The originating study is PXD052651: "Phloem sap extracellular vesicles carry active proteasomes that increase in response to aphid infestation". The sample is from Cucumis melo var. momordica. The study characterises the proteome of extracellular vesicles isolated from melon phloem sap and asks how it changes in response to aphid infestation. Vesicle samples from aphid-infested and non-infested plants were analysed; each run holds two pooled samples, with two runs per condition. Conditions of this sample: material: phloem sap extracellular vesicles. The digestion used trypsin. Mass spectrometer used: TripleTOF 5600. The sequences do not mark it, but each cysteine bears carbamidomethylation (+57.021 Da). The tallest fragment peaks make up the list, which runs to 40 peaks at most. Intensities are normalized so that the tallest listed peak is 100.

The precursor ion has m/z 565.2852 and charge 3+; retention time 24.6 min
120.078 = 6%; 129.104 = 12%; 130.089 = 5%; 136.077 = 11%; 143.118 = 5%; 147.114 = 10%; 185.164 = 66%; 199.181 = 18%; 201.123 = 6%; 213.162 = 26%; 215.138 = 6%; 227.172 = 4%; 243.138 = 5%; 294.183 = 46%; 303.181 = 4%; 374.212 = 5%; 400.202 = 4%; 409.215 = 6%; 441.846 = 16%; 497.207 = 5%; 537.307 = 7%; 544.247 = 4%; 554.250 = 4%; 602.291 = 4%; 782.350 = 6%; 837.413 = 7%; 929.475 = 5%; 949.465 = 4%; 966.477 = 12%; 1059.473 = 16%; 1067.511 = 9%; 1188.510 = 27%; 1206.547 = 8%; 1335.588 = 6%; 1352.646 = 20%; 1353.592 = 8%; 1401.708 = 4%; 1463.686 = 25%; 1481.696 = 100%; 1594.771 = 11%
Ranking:
1) VIEGDLTEHYKDFK, 0.99
Mods: none
Molecular formula: C77H116N18O25
Precursor error: -1.3 ppm
Intensity explained: 68%
Backbone bonds with an ion: 10 of 13
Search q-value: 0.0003
Taxon: Cucumis melo
Measured neutral mass: 1692.834 Da
Peak identities:
ion	m/z
y1-H2O	129.104
y1-NH3	130.089
immonium Y	136.077
y1	147.114
a2	185.164
b2	213.162
y2	294.183
y3	409.215
y4	537.307
y6	837.413
y7-NH3	949.465
y7	966.477
y8	1067.511
y11	1352.646
y12-H2O	1463.686
y12	1481.696
y13	1594.771